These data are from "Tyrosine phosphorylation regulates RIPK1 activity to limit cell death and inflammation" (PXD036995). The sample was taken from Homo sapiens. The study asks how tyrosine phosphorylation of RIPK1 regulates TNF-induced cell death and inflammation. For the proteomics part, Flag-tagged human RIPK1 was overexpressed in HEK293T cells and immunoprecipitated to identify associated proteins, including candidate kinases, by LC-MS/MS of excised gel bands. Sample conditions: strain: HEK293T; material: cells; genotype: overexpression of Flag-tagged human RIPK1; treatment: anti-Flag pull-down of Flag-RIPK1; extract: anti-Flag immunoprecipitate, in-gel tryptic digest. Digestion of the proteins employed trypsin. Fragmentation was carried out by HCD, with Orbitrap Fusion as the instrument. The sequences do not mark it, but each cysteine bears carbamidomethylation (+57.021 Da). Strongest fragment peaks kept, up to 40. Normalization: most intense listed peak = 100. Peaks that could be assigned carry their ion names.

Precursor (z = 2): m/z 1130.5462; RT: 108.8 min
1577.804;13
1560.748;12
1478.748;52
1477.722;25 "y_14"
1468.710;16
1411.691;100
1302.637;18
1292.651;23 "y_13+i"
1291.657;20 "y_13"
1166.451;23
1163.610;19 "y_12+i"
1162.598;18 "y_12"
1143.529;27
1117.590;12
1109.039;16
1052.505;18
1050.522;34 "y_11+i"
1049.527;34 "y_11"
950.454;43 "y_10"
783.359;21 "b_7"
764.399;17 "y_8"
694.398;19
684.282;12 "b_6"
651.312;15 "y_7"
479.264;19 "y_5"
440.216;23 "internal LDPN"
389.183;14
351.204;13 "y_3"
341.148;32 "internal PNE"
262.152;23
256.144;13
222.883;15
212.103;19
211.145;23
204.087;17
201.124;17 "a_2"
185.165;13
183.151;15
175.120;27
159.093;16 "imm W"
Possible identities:
#1 DLDPNEVWEIVGELGDGAFGK | 99%
Mods: none; Theoretical neutral mass: 2259.0695 Da; Precursor error: +3.7 ppm; Backbone bonds with an ion: 10 of 20; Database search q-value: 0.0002; Species: Homo sapiens; Precursor neutral mass: 2259.078 Da; Order not fixed by the main ion series: D1-E6, G12-E13, G15-D16, G17-A18, F19-K21